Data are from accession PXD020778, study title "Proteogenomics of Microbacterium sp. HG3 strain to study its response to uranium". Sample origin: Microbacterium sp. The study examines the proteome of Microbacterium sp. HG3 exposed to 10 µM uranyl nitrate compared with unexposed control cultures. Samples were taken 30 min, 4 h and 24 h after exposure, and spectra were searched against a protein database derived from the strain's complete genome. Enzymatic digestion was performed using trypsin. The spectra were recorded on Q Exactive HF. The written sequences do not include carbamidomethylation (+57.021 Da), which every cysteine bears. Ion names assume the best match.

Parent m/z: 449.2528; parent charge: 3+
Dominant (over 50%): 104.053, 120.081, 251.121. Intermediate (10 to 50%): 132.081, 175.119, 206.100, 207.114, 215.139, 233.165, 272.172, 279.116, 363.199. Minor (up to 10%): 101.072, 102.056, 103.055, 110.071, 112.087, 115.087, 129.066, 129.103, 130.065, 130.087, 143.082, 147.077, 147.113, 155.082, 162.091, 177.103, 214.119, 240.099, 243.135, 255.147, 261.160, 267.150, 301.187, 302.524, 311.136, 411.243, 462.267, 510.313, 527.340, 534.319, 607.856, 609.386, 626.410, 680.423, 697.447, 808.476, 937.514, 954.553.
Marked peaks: imm. Q at 101.072 | imm. E at 102.056 | imm. M at 104.053 | imm. R-17 at 112.087 | imm. F at 120.081 | y1 at 175.119 | internal-LE-28 at 215.139 | internal-FL-28 at 233.165 | internal-LE at 243.135 | a2 at 251.121 | y2-17 at 255.147 | internal-FL at 261.160 | y2 at 272.172 | b2 at 279.116 | y3-17 at 411.243 | y4-17 at 510.313 | y4 at 527.340 | y9^2 at 534.319 | y10^2 at 607.856 | y5-17 at 609.386 | y5 at 626.410 | y6-17 at 680.423 | y6 at 697.447 | y7-17 at 808.476 | y8-17 at 937.514 | y8 at 954.553
Assignment: MFLEQAVVRPR - 99%
Theoretical neutral mass: 1344.7336 Da
Explained intensity: 71%
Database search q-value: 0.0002
Measured neutral mass: 1344.737 Da
Stretches of unproven order: E4-Q5, V8-R9